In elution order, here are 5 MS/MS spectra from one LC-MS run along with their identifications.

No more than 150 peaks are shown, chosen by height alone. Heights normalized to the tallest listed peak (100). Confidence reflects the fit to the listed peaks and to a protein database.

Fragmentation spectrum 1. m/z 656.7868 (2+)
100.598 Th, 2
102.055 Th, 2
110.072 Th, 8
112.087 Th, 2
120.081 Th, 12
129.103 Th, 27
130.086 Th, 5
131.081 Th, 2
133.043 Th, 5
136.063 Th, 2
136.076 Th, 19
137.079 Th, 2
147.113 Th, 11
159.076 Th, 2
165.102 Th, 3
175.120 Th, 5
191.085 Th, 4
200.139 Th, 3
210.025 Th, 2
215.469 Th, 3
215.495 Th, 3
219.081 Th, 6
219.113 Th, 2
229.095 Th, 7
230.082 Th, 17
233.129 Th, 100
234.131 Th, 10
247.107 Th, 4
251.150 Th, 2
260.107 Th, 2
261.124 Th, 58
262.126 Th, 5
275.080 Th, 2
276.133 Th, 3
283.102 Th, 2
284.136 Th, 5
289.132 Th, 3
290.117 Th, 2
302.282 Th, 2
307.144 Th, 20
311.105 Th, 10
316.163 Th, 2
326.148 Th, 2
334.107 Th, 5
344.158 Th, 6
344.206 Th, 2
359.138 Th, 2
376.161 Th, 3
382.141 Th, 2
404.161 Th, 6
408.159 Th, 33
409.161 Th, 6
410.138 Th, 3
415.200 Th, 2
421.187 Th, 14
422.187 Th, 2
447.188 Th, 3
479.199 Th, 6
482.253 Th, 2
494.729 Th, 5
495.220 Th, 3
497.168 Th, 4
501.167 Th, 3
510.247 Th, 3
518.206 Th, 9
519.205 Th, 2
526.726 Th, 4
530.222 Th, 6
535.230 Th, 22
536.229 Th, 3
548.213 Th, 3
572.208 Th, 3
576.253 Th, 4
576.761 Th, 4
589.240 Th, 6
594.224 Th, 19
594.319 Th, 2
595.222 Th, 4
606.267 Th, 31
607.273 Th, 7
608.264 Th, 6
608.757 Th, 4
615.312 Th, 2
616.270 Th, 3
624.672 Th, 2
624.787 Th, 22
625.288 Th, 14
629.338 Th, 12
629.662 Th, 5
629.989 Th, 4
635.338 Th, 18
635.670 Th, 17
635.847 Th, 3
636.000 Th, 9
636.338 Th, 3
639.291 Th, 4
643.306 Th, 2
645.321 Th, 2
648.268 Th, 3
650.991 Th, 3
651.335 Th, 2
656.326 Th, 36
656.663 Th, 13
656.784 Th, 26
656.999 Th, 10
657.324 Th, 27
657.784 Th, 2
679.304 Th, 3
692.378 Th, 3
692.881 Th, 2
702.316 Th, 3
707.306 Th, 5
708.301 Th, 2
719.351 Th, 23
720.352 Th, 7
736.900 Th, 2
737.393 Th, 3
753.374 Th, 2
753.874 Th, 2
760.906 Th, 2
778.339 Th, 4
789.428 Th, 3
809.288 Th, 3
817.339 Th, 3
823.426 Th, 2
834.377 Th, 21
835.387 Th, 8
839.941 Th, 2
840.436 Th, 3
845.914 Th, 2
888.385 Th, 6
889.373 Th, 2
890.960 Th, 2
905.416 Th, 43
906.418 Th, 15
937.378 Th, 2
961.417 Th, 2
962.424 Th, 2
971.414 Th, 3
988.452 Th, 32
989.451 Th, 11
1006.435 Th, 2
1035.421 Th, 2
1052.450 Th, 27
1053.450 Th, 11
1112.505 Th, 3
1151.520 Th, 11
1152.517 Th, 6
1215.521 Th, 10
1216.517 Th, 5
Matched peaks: 129.103 -> y1-H2O; 130.086 -> y1-NH3; 133.043 -> C(cam) immonium; 136.076 -> Y immonium; 137.079 -> Y immonium isotope; 147.113 -> y1; 191.085 -> internal-M(ox)A-CO; 219.081 -> internal-M(ox)A; 229.095 -> internal-NN; 233.129 -> a2; 234.131 -> a2 isotope; 261.124 -> b2; 262.126 -> b2 isotope; 275.080 -> internal-NC(cam); 289.132 -> y2-H2O; 290.117 -> y2-NH3; 307.144 -> y2; 311.105 -> internal-YM(ox); 334.107 -> internal-M(ox)AD; 344.158 -> b3-CH4SO; 382.141 -> internal-YM(ox)A; 404.161 -> y3-NH3; 408.159 -> b3; 409.161 -> b3 isotope; 415.200 -> b4-CH4SO; 421.187 -> y3; 422.187 -> y3 isotope; 447.188 -> internal-M(ox)ADI; 479.199 -> b4; 494.729 -> y9-CH4SO²⁺; 497.168 -> internal-YM(ox)AD; 518.206 -> y4-NH3; 519.205 -> y4-NH3 isotope; 526.726 -> y9²⁺; 530.222 -> b5-CH4SO; 535.230 -> y4; 536.229 -> y4 isotope; 589.240 -> y5-NH3; 594.224 -> b5; 595.222 -> b5 isotope; 606.267 -> y5; 607.273 -> y5 isotope; 608.264 -> y10²⁺; 624.787 -> p-CH4SO²⁺; 625.288 -> p-CH4SO²⁺ isotope; 643.306 -> b6-CH4SO; 648.268 -> p-NH3²⁺; 656.784 -> p²⁺; 707.306 -> b6; 719.351 -> y6; 720.352 -> y6 isotope; 778.339 -> b7; 834.377 -> y7; 835.387 -> y7 isotope; 888.385 -> y8-NH3; 905.416 -> y8; 906.418 -> y8 isotope; 988.452 -> y9-CH4SO; 989.451 -> y9-CH4SO isotope; 1006.435 -> b9; 1035.421 -> y9-NH3; 1052.450 -> y9; 1053.450 -> y9 isotope; 1151.520 -> y10-CH4SO; 1152.517 -> y10-CH4SO isotope; 1215.521 -> y10; 1216.517 -> y10 isotope
Top hit: PYM(ox)ADIANNC(cam)K (very high, 99%)
Modifications: oxidation on M3 and carbamidomethylation on C10 | Precursor mass error: +0.2 ppm | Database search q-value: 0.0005 | Stretches of unproven order: none

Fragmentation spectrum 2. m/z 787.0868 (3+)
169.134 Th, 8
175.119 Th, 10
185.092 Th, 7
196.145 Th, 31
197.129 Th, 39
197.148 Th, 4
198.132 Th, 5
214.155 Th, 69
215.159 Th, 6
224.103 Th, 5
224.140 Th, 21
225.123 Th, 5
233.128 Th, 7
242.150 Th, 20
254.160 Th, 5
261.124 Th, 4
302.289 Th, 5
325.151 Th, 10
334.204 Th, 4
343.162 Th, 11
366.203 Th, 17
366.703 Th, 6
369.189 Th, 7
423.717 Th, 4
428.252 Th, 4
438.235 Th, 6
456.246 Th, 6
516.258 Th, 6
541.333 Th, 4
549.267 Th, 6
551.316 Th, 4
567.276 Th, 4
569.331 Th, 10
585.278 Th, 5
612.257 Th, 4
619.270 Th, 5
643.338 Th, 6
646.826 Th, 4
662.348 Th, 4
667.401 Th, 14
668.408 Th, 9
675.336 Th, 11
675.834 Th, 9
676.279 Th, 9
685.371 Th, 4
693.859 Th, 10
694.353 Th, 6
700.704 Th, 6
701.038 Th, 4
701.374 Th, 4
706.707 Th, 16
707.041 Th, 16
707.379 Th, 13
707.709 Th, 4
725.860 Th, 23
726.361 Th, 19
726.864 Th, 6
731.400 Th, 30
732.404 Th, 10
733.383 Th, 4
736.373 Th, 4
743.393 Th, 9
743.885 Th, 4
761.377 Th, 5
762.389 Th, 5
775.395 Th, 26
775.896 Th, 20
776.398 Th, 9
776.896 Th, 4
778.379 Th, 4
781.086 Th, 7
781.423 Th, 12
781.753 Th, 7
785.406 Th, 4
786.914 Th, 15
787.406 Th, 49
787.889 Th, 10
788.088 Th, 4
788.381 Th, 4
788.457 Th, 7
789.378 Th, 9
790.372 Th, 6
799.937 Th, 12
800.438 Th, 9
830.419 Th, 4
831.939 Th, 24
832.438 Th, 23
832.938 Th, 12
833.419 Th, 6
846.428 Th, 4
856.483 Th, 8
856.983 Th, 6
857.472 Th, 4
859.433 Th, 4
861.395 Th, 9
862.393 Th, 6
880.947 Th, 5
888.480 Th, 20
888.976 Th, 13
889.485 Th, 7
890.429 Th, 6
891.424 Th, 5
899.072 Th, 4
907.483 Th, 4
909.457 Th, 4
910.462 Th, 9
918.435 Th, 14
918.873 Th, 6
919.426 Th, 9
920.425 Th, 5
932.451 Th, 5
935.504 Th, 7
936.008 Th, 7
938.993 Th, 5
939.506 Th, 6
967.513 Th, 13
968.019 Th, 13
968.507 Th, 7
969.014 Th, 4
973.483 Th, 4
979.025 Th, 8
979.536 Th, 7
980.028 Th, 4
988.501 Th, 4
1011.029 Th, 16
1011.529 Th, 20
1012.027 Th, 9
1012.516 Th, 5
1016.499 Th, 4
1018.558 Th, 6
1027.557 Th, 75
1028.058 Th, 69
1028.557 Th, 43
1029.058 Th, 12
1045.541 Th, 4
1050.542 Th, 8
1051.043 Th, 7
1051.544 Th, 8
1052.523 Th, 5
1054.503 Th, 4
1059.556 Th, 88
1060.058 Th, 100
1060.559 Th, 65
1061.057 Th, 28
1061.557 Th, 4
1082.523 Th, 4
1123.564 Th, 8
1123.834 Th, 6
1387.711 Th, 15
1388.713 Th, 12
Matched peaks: 169.134 -> internal-VP-CO; 175.119 -> y1; 185.092 -> internal-PS; 197.129 -> internal-VP; 198.132 -> internal-VP isotope; 214.155 -> a2; 215.159 -> a2 isotope; 224.140 -> b2-H2O; 225.123 -> b2-NH3; 233.128 -> internal-PY-CO; 242.150 -> b2; 261.124 -> internal-PY; 334.204 -> y6-CH4SO²⁺; 343.162 -> internal-PSGT; 366.203 -> y6²⁺; 366.703 -> y6²⁺ isotope; 423.717 -> y7²⁺; 456.246 -> internal-PSGTL; 567.276 -> b6-NH3; 569.331 -> internal-PSGTLL; 619.270 -> internal-PYSVN(deam)G; 643.338 -> y12-CH4SO²⁺; 646.826 -> y11²⁺; 667.401 -> y6-CH4SO; 668.408 -> y6-CH4SO isotope; 675.336 -> y12²⁺; 675.834 -> y12²⁺ isotope; 693.859 -> y13-CH4SO²⁺; 706.707 -> y20³⁺; 707.041 -> y20³⁺ isotope; 707.379 -> y20³⁺ 2nd isotope; 707.709 -> y20³⁺ 3rd isotope; 725.860 -> y13²⁺; 726.361 -> y13²⁺ isotope; 726.864 -> y13²⁺ 2nd isotope; 731.400 -> y6; 732.404 -> y6 isotope; 743.393 -> y14-CH4SO²⁺; 775.395 -> y14²⁺; 775.896 -> y14²⁺ isotope; 776.398 -> y14²⁺ 2nd isotope; 776.896 -> y14²⁺ 3rd isotope; 781.086 -> p-H2O³⁺; 781.423 -> p-H2O³⁺ isotope; 781.753 -> p-H2O³⁺ 2nd isotope; 799.937 -> y15-CH4SO²⁺; 800.438 -> y15-CH4SO²⁺ isotope; 831.939 -> y15²⁺; 832.438 -> y15²⁺ isotope; 832.938 -> y15²⁺ 2nd isotope; 846.428 -> y7; 856.483 -> y16-CH4SO²⁺; 856.983 -> y16-CH4SO²⁺ isotope; 888.480 -> y16²⁺; 888.976 -> y16²⁺ isotope; 889.485 -> y16²⁺ 2nd isotope; 967.513 -> y18²⁺; 968.019 -> y18²⁺ isotope; 979.025 -> y19-CH4SO²⁺; 1011.029 -> y19²⁺; 1011.529 -> y19²⁺ isotope; 1012.027 -> y19²⁺ 2nd isotope; 1027.557 -> y20-CH4SO²⁺; 1028.058 -> y20-CH4SO²⁺ isotope; 1028.557 -> y20-CH4SO²⁺ 2nd isotope; 1029.058 -> y20-CH4SO²⁺ 3rd isotope; 1050.542 -> y20-H2O²⁺; 1051.043 -> y20-H2O²⁺ isotope; 1051.544 -> y20-H2O²⁺ 2nd isotope; 1059.556 -> y20²⁺; 1060.058 -> y20²⁺ isotope; 1060.559 -> y20²⁺ 2nd isotope; 1061.057 -> y20²⁺ 3rd isotope
Top hit: QLPSGTLLVTGPYSVN(deam)GVPM(ox)RR (very high, 99%)
Modifications: deamidation on N16 and oxidation on M20 | Precursor mass error: +0.8 ppm | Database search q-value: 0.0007 | Stretches of unproven order: Q1-L2, G5-T6, P12-V15, G17-R21

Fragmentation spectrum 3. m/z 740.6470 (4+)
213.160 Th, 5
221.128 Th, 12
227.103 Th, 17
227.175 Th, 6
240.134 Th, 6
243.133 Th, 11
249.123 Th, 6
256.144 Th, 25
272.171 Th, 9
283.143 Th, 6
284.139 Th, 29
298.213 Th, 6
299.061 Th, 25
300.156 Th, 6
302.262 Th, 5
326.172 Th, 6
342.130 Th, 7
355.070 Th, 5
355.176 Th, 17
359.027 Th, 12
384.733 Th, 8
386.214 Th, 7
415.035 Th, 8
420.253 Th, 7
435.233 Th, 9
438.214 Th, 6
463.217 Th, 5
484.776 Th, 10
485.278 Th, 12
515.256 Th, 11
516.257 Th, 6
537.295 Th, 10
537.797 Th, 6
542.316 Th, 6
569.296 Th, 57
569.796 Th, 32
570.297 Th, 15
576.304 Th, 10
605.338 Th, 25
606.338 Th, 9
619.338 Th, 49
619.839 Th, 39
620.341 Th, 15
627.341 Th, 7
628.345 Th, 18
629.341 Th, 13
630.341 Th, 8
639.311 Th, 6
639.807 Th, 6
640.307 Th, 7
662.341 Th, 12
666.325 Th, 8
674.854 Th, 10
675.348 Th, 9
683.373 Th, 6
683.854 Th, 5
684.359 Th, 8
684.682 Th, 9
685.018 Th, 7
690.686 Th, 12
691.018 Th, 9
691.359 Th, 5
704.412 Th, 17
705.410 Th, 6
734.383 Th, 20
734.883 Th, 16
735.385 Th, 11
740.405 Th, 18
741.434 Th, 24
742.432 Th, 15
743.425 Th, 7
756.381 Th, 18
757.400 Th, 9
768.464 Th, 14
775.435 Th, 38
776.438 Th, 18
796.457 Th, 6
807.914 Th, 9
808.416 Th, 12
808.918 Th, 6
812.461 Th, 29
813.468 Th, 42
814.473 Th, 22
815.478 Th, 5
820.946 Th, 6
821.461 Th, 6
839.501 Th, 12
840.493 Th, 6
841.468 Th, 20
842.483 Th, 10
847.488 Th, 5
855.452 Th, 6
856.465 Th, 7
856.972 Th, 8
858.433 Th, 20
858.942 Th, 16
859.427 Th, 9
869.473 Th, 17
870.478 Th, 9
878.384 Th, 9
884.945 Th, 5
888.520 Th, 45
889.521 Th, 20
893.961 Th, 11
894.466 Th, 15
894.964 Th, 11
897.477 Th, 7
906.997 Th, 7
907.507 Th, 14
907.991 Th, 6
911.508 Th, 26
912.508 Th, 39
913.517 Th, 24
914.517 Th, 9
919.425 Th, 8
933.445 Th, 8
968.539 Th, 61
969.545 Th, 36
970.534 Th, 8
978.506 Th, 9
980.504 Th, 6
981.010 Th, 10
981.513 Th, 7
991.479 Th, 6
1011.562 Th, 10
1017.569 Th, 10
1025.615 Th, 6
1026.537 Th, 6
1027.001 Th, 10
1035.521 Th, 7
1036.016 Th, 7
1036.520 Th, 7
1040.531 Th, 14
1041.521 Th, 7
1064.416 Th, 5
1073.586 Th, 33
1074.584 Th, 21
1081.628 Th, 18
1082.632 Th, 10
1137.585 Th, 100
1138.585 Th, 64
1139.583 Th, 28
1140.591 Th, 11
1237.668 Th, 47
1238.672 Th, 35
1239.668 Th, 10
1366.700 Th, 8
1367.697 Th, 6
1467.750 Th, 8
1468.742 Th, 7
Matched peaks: 272.171 -> y2; 300.156 -> internal-EVA; 326.172 -> internal-PEV; 355.176 -> internal-PWA; 435.233 -> y3; 463.217 -> internal-FSDL; 484.776 -> b9-NH3²⁺; 485.278 -> b9-NH3²⁺ isotope; 605.338 -> y5; 606.338 -> y5 isotope; 619.338 -> y11²⁺; 619.839 -> y11²⁺ isotope; 620.341 -> y11²⁺ 2nd isotope; 662.341 -> b6; 674.854 -> y12-H2O²⁺; 675.348 -> y12-NH3²⁺; 683.854 -> y12²⁺; 684.359 -> y12²⁺ isotope; 690.686 -> y18³⁺; 691.018 -> y18³⁺ isotope; 704.412 -> y6; 705.410 -> y6 isotope; 734.383 -> y13²⁺; 734.883 -> y13²⁺ isotope; 735.385 -> y13²⁺ 2nd isotope; 775.435 -> b7; 776.438 -> b7 isotope; 807.914 -> y14²⁺; 808.416 -> y14²⁺ isotope; 808.918 -> y14²⁺ 2nd isotope; 841.468 -> y7; 858.433 -> y15²⁺; 858.942 -> y15²⁺ isotope; 884.945 -> y16-H2O²⁺; 888.520 -> b8; 889.521 -> b8 isotope; 893.961 -> y16²⁺; 894.466 -> y16²⁺ isotope; 894.964 -> y16²⁺ 2nd isotope; 912.508 -> y8; 913.517 -> y8 isotope; 914.517 -> y8 2nd isotope; 968.539 -> b9-NH3; 969.545 -> b9-NH3 isotope; 1011.562 -> y9; 1026.537 -> y18-H2O²⁺; 1027.001 -> y18-NH3²⁺; 1035.521 -> y18²⁺; 1036.016 -> y18²⁺ isotope; 1036.520 -> y18²⁺ 2nd isotope; 1237.668 -> y11; 1238.672 -> y11 isotope; 1239.668 -> y11 2nd isotope; 1366.700 -> y12; 1367.697 -> y12 isotope; 1467.750 -> y13; 1468.742 -> y13 isotope
Top hit: AKFSDLLIPWATFTEPEVAHVGLYPR at M+2 (very high, 99%)
Modifications: none | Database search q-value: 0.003 | Stretches of unproven order: A1-L6, P9-W10, P16-E17, G22-L23, P25-R26

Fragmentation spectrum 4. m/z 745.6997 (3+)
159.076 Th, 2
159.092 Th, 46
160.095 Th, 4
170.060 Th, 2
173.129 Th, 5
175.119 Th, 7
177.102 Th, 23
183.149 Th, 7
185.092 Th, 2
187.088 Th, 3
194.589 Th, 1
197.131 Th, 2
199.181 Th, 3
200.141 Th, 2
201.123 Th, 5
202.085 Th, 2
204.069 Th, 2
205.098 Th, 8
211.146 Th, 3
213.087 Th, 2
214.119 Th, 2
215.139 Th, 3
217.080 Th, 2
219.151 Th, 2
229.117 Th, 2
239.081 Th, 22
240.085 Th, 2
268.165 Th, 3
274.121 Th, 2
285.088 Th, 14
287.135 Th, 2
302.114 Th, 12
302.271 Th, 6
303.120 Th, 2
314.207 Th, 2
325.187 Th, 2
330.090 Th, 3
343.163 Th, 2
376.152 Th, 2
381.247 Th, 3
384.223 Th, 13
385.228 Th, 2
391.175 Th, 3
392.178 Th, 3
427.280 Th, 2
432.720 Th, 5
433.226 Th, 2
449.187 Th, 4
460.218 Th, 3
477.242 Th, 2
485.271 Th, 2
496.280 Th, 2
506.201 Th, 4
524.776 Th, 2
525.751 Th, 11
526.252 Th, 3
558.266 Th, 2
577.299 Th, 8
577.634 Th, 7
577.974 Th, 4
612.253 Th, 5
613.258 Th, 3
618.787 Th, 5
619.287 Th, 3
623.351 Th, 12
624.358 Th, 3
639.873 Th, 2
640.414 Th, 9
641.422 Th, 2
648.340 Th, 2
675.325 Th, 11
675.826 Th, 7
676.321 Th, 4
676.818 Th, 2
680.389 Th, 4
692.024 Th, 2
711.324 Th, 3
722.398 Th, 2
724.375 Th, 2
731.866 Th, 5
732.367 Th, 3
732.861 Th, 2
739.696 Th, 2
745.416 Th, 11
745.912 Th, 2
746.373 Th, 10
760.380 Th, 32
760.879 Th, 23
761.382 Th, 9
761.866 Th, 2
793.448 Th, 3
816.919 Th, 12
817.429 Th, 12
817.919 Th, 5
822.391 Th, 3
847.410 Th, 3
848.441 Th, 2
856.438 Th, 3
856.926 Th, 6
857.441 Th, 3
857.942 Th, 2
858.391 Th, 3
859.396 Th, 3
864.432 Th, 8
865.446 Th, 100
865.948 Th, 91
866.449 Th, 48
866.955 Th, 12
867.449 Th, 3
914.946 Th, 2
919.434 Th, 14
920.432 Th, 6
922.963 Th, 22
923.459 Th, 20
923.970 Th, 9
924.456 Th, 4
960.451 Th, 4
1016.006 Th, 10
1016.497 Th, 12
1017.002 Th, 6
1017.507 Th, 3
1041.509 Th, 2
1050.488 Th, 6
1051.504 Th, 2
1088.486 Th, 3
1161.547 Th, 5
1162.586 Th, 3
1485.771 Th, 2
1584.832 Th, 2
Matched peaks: 159.092 -> W immonium; 160.095 -> W immonium isotope; 175.119 -> y1; 177.102 -> a2; 183.149 -> internal-PL-CO; 185.092 -> internal-DP-CO; 187.088 -> b2-H2O; 205.098 -> b2; 211.146 -> internal-PL; 213.087 -> internal-DP; 268.165 -> internal-PLG; 274.121 -> internal-WD-CO; 287.135 -> y2-NH3; 302.114 -> internal-WD; 303.120 -> internal-WD isotope; 381.247 -> internal-PLGL; 391.175 -> b3; 432.720 -> y6²⁺; 433.226 -> y6²⁺ isotope; 506.201 -> b4; 525.751 -> y8²⁺; 526.252 -> y8²⁺ isotope; 618.787 -> y10²⁺; 619.287 -> y10²⁺ isotope; 675.325 -> y11²⁺; 675.826 -> y11²⁺ isotope; 731.866 -> y12²⁺; 732.367 -> y12²⁺ isotope; 739.696 -> p-H2O³⁺; 760.380 -> y13²⁺; 760.879 -> y13²⁺ isotope; 761.382 -> y13²⁺ 2nd isotope; 816.919 -> y14²⁺; 847.410 -> y6-NH3; 856.438 -> y15-H2O²⁺; 856.926 -> y15-NH3²⁺; 864.432 -> y6; 865.446 -> y15²⁺; 865.948 -> y15²⁺ isotope; 866.449 -> y15²⁺ 2nd isotope; 866.955 -> y15²⁺ 3rd isotope; 922.963 -> y16²⁺; 923.459 -> y16²⁺ isotope; 1016.006 -> y17²⁺; 1050.488 -> y8
Top hit: GFWDPLGLLADADQERFER (very high, 99%)
Modifications: none | Precursor mass error: +0.7 ppm | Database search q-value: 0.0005 | Stretches of unproven order: G1-F2, A10-D11, A12-D13, Q14-E18

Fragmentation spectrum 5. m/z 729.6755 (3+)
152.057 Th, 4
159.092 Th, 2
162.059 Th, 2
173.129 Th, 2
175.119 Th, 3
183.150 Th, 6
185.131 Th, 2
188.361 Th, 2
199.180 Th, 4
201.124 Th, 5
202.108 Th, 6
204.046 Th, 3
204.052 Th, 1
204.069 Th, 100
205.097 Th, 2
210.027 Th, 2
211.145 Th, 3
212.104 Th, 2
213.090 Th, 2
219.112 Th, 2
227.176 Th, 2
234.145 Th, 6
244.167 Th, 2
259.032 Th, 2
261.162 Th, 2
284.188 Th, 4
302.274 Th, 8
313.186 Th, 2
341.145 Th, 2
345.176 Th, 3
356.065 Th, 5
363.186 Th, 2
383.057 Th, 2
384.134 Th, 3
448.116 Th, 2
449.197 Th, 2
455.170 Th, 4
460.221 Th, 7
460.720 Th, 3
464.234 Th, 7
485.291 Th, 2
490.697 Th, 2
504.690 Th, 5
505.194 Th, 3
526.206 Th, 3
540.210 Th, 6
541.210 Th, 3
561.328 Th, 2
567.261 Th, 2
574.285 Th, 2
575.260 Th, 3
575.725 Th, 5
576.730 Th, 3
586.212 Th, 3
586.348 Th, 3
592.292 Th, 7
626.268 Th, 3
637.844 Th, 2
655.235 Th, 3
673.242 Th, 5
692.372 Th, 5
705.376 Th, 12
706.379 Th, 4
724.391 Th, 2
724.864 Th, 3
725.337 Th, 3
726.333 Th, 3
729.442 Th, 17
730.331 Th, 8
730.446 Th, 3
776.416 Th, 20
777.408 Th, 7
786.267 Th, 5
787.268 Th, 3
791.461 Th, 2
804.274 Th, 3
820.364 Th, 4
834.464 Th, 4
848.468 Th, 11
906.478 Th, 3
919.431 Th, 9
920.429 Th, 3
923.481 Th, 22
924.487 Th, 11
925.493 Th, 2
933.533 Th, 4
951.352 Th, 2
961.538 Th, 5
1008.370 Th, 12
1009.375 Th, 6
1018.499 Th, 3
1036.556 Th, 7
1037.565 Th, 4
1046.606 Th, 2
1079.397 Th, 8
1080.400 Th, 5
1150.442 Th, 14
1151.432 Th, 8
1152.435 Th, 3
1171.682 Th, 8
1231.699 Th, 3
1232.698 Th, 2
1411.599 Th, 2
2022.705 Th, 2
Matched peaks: 234.145 -> y2; 313.186 -> internal-ALQ; 345.176 -> y3-H2O; 363.186 -> y3; 384.134 -> b3; 455.170 -> b4; 464.234 -> y4; 504.690 -> b9²⁺; 505.194 -> b9²⁺ isotope; 540.210 -> b10²⁺; 574.285 -> y5-H2O; 575.260 -> y5-NH3; 575.725 -> b11²⁺; 586.212 -> b5; 592.292 -> y5; 655.235 -> b6-H2O; 673.242 -> b6; 705.376 -> y6; 706.379 -> y6 isotope; 776.416 -> y7; 786.267 -> b7-H2O; 787.268 -> b7-H2O isotope; 804.274 -> b7; 923.481 -> y8; 924.487 -> y8 isotope; 925.493 -> y8 2nd isotope; 951.352 -> b8; 1008.370 -> b9; 1009.375 -> b9 isotope; 1036.556 -> y9; 1037.565 -> y9 isotope; 1079.397 -> b10; 1080.400 -> b10 isotope; 1150.442 -> b11
Top hit: DMHAMSMFGAALFALQTESK at M+1 (very high, 99%)
Modifications: none | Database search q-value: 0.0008 | Stretches of unproven order: D1-H3, S19-K20

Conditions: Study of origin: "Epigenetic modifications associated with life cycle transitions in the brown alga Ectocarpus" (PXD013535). The biological source of the sample is Ectocarpus siliculosus. Proteolytic enzyme: trypsin. Spectra from Q Exactive HF-X, fragmentation method HCD.